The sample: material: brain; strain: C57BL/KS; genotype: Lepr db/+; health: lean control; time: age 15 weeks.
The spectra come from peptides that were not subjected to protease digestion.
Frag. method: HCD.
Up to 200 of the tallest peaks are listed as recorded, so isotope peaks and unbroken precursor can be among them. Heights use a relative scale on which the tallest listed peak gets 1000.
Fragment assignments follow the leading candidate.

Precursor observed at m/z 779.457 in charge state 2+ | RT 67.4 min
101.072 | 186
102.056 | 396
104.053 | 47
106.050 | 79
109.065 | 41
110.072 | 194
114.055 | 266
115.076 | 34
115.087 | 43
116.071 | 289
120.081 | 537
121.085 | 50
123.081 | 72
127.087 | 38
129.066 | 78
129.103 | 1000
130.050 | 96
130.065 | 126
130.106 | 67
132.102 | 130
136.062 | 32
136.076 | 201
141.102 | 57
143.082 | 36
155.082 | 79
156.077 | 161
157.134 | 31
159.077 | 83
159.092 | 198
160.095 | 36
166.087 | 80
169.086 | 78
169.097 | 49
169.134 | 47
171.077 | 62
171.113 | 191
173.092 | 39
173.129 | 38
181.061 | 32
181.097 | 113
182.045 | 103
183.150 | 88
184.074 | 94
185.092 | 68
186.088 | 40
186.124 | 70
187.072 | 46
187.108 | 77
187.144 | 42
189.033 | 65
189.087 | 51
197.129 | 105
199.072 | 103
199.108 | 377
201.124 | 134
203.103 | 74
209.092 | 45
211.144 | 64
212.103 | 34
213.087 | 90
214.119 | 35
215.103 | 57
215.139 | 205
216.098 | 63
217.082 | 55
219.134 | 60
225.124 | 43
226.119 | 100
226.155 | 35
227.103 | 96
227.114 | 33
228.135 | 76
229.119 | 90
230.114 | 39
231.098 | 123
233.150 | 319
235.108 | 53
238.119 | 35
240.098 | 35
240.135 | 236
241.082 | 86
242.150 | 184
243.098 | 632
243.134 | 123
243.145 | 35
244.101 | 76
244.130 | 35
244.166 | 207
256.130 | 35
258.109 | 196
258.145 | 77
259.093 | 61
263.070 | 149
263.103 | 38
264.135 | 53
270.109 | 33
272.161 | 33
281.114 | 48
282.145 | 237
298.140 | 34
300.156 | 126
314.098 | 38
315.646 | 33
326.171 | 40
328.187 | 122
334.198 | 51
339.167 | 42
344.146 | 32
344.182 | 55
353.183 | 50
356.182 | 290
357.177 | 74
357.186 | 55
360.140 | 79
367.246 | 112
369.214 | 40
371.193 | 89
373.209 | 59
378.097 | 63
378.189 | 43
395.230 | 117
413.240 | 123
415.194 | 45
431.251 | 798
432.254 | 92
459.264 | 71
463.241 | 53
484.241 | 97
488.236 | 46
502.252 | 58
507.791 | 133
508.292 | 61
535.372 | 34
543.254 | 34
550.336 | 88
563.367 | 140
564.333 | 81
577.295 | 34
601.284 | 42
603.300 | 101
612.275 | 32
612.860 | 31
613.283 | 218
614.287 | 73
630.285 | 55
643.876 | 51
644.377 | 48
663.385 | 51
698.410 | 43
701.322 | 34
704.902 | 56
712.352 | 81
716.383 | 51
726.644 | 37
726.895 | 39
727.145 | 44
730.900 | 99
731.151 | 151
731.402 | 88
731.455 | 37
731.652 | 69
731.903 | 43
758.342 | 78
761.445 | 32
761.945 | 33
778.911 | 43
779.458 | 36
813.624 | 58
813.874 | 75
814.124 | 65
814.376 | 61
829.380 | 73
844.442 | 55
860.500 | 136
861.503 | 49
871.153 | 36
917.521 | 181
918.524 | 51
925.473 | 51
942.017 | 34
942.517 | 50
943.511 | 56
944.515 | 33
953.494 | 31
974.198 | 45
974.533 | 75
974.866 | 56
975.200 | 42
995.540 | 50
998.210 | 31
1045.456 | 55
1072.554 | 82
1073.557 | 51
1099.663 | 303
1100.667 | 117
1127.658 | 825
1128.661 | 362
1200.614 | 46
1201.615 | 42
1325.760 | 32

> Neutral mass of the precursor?
The neutral mass is 1556.899 Da, from (m/z − 1.00728) × 2.

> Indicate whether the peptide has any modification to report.
The answer is no.

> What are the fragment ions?
132.102 -> y1 +L | 233.150 -> y2 +T | 334.198 -> y3 +T | 431.251 -> y4 +P | 698.410 -> y7 +GPL | 995.540 -> y10 +PAE | 211.144 -> b2 +PL | 367.246 -> b3 +R | 563.367 -> b5 +PV | 731.455 -> b7 +PA | 860.500 -> b8 +E | 917.521 -> b9 +G | 459.264 -> b9^2 | 507.791 -> b10^2 +P | 1127.658 -> b11 +L | 564.333 -> b11^2 | 612.860 -> b12^2 +P | 1325.760 -> b13 +T | 663.385 -> b13^2 | 215.139 -> y2-H2O | 413.240 -> y4-H2O | 704.902 -> b14-H2O^2 | 183.150 -> a2 | 535.372 -> a5 | 1099.663 -> a11 | 779.458 -> prec^2 | 240.098 -> AEG-H2O internal | 258.109 -> AEG internal | 282.145 -> PTT-H2O internal | 298.140 -> PAE internal | 300.156 -> PTT internal | 102.056 -> imm E | 432.254 -> y4 isotope | 508.292 -> b10^2 isotope | 861.503 -> b8 isotope | 918.524 -> b9 isotope | 1100.667 -> a11 isotope | 1128.661 -> b11 isotope

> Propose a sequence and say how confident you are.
{"PLRPVPAEGPLPTTL": 0.99}

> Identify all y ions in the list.
y1, y2, y3, y4, y7 and y10.

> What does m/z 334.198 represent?
Identity of m/z 334.198: y3 - the last 3 residues (TTL), charge 1+.

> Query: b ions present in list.
b2, b3, b5, b7, b8, b9, b10, b11, b12 and b13.